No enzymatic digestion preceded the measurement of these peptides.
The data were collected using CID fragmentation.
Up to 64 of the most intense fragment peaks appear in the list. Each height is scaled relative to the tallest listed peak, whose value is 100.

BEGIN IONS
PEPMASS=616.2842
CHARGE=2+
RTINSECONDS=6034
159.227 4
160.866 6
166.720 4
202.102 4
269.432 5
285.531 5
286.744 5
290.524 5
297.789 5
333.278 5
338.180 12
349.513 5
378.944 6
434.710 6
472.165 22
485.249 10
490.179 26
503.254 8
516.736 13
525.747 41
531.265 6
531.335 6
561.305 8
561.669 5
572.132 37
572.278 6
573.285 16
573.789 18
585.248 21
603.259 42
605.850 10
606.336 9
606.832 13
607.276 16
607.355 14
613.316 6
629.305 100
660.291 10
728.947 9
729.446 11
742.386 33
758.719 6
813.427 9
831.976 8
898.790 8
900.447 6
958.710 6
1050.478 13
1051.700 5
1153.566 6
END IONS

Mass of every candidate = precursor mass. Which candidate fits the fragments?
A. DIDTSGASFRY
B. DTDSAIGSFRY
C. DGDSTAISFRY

The answer is B. Totals of matched b and y ions: 6 for A, 12 for B and 6 for C.

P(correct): 0.99
Ions assigned:
629.305,y5
603.259,b6
525.747,b10(2+)
742.386,y6
490.179,b5
472.165,b5-18
585.248,b6-18
607.276,precursor-18(2+)
516.736,b10-18(2+)
1050.478,b10
338.180,y2
660.291,b7
485.249,y3
813.427,y7
572.278,y4
900.447,y8